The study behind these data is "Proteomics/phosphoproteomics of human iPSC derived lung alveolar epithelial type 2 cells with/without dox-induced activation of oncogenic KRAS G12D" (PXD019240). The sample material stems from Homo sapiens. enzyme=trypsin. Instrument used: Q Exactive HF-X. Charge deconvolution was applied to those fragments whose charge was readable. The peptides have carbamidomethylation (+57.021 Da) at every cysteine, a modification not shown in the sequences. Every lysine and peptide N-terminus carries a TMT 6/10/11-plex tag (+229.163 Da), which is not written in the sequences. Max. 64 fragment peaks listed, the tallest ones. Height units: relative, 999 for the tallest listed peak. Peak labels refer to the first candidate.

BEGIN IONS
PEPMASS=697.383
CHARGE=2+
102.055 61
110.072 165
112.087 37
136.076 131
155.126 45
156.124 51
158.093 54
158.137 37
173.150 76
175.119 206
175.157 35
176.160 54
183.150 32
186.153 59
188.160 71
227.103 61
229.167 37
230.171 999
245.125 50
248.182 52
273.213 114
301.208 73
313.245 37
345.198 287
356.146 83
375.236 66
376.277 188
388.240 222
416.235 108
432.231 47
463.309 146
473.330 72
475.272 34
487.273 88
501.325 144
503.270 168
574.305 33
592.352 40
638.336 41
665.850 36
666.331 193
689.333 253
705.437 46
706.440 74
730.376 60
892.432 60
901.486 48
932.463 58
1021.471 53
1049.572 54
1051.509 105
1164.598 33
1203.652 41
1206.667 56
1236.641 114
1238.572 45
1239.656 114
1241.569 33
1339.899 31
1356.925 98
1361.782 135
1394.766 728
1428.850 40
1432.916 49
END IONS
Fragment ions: [(376.28, "y1 +K"), (463.31, "y2 +S"), (592.35, "y3 +E"), (705.44, "y4 +L"), (1049.57, "y8"), (345.20, "b1 +D"), (416.24, "b2 +A"), (487.27, "b3 +A"), (574.31, "b4 +S"), (689.33, "b5 +D"), (388.24, "a2"), (102.06, "imm. E"), (230.17, "tag ion")]
Best match: DAASDLESK
ID confidence: almost certain, 99%
Modified residues: only the fixed ones
Intensity explained: 37%
Bond coverage: 8 of 8
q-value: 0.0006
Protein's organism: Homo sapiens
Neutral mass: 1392.751 Da